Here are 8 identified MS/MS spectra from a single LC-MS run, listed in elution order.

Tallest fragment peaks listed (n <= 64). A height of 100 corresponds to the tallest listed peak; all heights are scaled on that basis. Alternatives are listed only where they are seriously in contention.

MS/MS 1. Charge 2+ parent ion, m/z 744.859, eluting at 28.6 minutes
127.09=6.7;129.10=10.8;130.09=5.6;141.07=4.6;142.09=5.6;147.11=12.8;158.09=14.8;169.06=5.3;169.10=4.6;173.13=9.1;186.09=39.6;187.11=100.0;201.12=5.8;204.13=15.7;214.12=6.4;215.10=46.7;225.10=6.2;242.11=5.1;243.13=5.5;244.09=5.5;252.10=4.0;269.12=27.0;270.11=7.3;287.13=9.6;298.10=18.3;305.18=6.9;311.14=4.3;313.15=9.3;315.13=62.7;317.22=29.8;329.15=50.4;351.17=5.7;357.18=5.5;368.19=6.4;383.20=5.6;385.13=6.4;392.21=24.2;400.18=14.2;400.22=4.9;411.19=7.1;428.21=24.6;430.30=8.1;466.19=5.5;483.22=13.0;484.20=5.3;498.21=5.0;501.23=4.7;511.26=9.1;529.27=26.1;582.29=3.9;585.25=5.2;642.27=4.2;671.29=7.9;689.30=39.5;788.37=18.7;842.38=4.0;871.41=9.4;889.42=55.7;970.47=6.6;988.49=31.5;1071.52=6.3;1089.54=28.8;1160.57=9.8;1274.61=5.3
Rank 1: DVNATVTVC(+57.02)HSGTK (confidence 0.98)
Fragment annotation: 187.11 a2, 889.42 y8, 329.15 b3, 215.10 b2, 186.09 int(NA), 689.30 y6, 988.49 y9, 1089.54 y10, 269.12 int(NAT-H2O), 529.27 y5, 392.21 y4, 788.37 y7, 298.10 int(C(+57.02)H), 158.09 int(NA-CO), 400.18 b4, 483.22 b5-H2O, 147.11 y1, 129.10 y1-H2O, 1160.57 y11, 287.13 int(NAT), 871.41 y8-H2O, 511.26 y5-H2O, 173.13 int(TV-CO), 671.29 y6-H2O, 305.18 y3, 970.47 y9-H2O, 214.12 int(VN), 385.13 int(C(+57.02)HS), 1071.52 y10-H2O, 225.10 int(HS), 201.12 int(TV), 130.09 y1-NH3, 484.20 b5-NH3, 1274.61 y12, 498.21 int(TVC(+57.02)H), 501.23 b5, 311.14 b3-H2O, 582.29 b6-H2O

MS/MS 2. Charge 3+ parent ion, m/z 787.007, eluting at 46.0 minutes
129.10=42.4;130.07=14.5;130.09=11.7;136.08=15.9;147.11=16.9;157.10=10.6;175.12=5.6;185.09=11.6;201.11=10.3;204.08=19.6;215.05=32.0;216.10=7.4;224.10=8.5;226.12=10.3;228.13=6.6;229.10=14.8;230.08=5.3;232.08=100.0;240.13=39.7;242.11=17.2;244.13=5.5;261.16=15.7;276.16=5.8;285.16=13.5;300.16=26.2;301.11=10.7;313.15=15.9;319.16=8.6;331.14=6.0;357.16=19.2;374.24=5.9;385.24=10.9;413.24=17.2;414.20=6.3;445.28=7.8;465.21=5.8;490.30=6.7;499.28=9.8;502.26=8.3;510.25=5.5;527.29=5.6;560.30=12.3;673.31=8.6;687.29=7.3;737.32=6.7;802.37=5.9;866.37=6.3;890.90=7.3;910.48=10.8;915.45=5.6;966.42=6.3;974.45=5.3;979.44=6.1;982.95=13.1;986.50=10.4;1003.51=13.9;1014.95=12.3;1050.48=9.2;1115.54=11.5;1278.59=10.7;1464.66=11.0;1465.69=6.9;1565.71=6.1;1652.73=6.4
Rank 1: AC(+57.02)VPSGASTGEYEALEM(+15.99)RDGDK (confidence 0.90)
Fragment annotation: 232.08 b2, 129.10 y1-H2O, 204.08 a2, 357.16 int(C(+57.02)VP), 242.11 int(PSG), 147.11 y1, 313.15 int(PSGA), 136.08 Y immonium, 982.95 y19-CH4SO++, 1014.95 y19++, 130.09 y1-NH3, 1115.54 y10-CH4SO, 1464.66 y13-CH4SO, 1278.59 y11-CH4SO, 1050.48 y9, 319.16 y3, 224.10 int(PSG-H2O), 216.10 int(SGA), 737.32 y6, 1652.73 y15-CH4SO, 866.37 y7, 966.42 y18++, 979.44 y8, 1565.71 y14-CH4SO, 331.14 b3, 802.37 y7-CH4SO, 915.45 y8-CH4SO, 244.13 y2-H2O

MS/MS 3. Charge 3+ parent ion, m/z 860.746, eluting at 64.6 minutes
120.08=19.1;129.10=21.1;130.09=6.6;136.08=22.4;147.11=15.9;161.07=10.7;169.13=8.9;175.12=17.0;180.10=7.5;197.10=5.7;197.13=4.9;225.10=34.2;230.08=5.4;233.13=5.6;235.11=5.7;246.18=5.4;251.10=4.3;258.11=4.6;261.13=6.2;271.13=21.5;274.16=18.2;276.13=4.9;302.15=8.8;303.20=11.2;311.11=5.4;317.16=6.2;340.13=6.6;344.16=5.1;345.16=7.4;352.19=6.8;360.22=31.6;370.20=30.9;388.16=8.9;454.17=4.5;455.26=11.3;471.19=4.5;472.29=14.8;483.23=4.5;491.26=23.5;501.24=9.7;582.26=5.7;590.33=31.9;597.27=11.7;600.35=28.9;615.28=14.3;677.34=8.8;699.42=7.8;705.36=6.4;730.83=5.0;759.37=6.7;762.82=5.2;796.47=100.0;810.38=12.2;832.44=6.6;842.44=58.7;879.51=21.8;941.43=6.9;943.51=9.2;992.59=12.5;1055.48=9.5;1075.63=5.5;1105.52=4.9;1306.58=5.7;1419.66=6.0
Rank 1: HSDNKIDFQEYM(+15.99)IM(+15.99)PVGAPSIR (confidence 0.99)
Fragment annotation: 796.47 y8, 225.10 b2, 600.35 y6, 136.08 Y immonium, 879.51 y9-CH4SO, 120.08 F immonium, 175.12 y1, 472.29 y4, 992.59 y10-CH4SO, 810.38 b7, 455.26 y4-NH3, 943.51 y9, 677.34 b6-H2O, 699.42 y7, 197.10 a2, 582.26 b5, 762.82 b12++, 344.16 int(M(+15.99)PV), 454.17 b4

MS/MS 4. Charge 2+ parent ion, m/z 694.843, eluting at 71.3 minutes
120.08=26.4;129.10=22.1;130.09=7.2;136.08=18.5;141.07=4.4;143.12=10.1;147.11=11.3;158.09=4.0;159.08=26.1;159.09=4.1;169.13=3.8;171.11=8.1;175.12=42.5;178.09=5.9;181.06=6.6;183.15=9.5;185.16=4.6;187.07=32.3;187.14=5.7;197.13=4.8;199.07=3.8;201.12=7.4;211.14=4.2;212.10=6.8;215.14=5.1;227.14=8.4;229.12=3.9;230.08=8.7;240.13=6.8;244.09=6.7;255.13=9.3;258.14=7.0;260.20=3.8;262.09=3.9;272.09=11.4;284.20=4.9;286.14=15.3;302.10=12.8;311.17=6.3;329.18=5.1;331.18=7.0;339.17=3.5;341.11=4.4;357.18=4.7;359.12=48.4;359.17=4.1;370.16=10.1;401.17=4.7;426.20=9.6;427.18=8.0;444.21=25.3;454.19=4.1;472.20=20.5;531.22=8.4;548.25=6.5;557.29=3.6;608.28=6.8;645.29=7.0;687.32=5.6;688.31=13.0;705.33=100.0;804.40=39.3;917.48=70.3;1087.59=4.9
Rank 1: DADGIIVPGGFGDR (confidence 0.99)
Fragment annotation: 705.33 y7, 917.48 y9, 359.12 b4, 175.12 y1, 804.40 y8, 187.07 b2, 120.08 F immonium, 159.08 a2, 444.21 a5, 472.20 b5, 286.14 int(DGI), 688.31 y7-NH3, 302.10 b3, 143.12 int(GI-CO), 531.22 int(PGGFGD), 171.11 int(GI), 212.10 int(PGG), 608.28 y6, 244.09 int(ADG), 311.17 int(VPGG), 687.32 y7-H2O, 1087.59 y11, 284.20 int(GII), 197.13 int(VP), 357.18 int(ADGI), 341.11 b4-H2O, 454.19 b5-H2O, 359.17 int(PGGF), 158.09 y1-NH3, 169.13 int(VP-CO)

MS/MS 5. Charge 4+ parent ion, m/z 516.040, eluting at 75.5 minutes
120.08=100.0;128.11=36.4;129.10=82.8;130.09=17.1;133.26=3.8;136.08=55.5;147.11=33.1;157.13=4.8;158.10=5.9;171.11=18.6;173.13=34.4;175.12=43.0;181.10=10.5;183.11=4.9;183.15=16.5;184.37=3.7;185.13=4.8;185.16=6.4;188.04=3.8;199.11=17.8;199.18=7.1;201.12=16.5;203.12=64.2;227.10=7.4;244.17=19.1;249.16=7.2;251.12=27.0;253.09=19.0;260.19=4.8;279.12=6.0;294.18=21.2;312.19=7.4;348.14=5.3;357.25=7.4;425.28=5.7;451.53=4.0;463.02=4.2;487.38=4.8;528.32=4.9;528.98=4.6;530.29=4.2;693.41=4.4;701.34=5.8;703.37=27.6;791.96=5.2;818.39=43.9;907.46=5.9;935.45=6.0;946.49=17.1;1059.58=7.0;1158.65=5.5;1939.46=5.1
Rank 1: FMSIPTLIVLKDGKEVDR (confidence 0.90)
Fragment annotation: 120.08 F immonium, 818.39 y7, 175.12 y1, 703.37 y6, 251.12 a2, 294.18 int(IPT-H2O), 946.49 y8, 312.19 int(IPT), 1059.58 y9, 279.12 b2, 425.28 int(IPTL), 1158.65 y10, 348.14 b3-H2O, 791.96 y14++, 530.29 y9++

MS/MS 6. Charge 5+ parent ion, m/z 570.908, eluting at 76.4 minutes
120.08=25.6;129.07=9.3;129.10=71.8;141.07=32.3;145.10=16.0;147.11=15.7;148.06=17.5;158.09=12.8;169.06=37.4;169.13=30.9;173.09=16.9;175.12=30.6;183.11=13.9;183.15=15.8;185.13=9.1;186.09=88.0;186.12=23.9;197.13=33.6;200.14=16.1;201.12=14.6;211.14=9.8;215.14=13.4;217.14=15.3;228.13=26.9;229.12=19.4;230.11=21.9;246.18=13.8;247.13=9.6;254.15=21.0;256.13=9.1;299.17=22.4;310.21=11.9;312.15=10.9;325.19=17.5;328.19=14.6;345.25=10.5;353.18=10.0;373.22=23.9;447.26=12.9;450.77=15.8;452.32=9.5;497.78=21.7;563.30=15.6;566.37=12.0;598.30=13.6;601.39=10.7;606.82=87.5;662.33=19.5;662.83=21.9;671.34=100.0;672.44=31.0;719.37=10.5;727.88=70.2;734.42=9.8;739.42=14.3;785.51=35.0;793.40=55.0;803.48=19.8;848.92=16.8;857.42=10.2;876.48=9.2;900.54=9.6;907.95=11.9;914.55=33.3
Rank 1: ANLAGKPVITATQMLESMTHNLRPTR (confidence 0.99)
Fragment annotation: 671.34 y11++, 186.09 b2, 606.82 y10++, 727.88 y12++, 793.40 y13++, 169.06 b2-NH3, 197.13 int(PV), 169.13 int(PV-CO), 175.12 y1, 228.13 int(NL), 373.22 y3, 186.12 int(GK), 299.17 b3, 230.11 int(TQ), 662.83 y11-NH3++, 497.78 y8++, 662.33 y11-H2O++, 173.09 int(TA), 848.92 y14-NH3++, 200.14 int(NL-CO), 145.10 int(TA-CO), 563.30 y9++, 739.42 y6-NH3, 598.30 y10-NH3++, 215.14 int(IT), 447.26 y7++, 158.09 a2, 310.21 int(PVI), 907.95 y15++, 719.37 y12-NH3++, 857.42 y14++, 353.18 b4-NH3, 734.42 b8-NH3, 129.07 int(AG), 876.48 y7-NH3, 185.13 int(LA)

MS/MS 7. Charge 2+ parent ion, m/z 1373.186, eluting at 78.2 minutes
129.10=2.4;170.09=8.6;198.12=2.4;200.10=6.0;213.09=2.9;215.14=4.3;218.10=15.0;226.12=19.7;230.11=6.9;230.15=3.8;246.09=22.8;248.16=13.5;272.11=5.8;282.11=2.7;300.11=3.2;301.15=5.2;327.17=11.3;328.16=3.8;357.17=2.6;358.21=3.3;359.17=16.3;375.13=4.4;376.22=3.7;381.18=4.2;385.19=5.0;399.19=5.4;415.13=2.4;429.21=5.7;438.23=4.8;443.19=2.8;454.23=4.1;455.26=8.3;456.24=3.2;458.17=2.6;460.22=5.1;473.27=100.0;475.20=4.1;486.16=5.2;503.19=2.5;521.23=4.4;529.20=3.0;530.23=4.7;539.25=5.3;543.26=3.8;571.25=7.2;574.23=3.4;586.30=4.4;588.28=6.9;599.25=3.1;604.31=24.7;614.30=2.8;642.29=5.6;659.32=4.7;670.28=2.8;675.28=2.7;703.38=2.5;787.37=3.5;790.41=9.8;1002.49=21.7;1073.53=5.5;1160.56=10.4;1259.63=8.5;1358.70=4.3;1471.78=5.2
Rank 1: NMITGAAQMDGAILVVSAPDSVMPQTK (confidence 0.99)
Fragment annotation: 473.27 y4, 604.31 y5, 246.09 b2, 1002.49 y9, 226.12 int(PQ), 359.17 b3, 218.10 a2, 248.16 y2, 327.17 int(PQT), 1160.56 y11, 790.41 y7, 1259.63 y12, 455.26 y4-H2O, 571.25 b6-NH3, 230.11 int(QT), 588.28 b6, 200.10 int(AQ), 642.29 b7-NH3, 1073.53 y10, 399.19 int(PDSV), 1471.78 y14, 301.15 int(TGAA), 460.22 b4, 530.23 int(PDSVM), 659.32 b7, 375.13 int(QMD), 586.30 y5-H2O, 215.14 int(IT), 1358.70 y13, 230.15 y2-H2O, 328.16 int(GAAQ), 376.22 y3, 787.37 b8, 358.21 y3-H2O, 456.24 y4-NH3, 213.09 int(PD), 443.19 b4-NH3, 703.38 y6, 129.10 y1-H2O, 198.12 int(PQ-CO)

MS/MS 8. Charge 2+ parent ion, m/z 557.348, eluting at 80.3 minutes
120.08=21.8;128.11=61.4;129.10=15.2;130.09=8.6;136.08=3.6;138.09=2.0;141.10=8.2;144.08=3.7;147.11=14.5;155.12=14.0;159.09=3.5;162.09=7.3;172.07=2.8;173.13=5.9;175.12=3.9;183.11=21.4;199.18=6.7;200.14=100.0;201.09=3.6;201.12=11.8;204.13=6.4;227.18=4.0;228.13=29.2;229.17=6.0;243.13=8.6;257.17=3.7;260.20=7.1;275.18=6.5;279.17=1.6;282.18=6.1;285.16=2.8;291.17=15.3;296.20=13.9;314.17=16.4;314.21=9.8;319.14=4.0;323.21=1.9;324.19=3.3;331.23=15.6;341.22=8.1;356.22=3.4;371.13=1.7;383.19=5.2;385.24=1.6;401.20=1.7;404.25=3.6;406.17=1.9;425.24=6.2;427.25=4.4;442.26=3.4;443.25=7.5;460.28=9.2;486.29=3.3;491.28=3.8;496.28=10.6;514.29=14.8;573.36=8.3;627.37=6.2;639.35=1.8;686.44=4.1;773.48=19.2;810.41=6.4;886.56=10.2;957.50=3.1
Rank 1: NLISLLEAIK (confidence 0.99)
Fragment annotation: 200.14 a2, 228.13 b2, 183.11 int(IS-H2O), 773.48 y7, 314.17 int(LEA), 331.23 y3, 129.10 y1-H2O, 147.11 y1, 201.12 int(IS), 886.56 y8, 314.21 y3-NH3, 460.28 y4, 243.13 int(LE), 130.09 y1-NH3, 573.36 y5, 341.22 b3, 443.25 y4-NH3, 260.20 y2, 199.18 int(LI-CO), 173.13 int(IS-CO), 427.25 int(LLEA), 686.44 y6, 227.18 int(LI), 201.09 int(EA), 442.26 y4-H2O, 356.22 int(LLE), 324.19 b3-NH3, 323.21 b3-H2O

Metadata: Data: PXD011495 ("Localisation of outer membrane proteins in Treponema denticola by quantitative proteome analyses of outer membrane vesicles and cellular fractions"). The analysed material came from Treponema denticola ATCC 35405. Sample conditions: strain: ATCC 35405. The protease used was trypsin. The spectra were recorded on Q Exactive.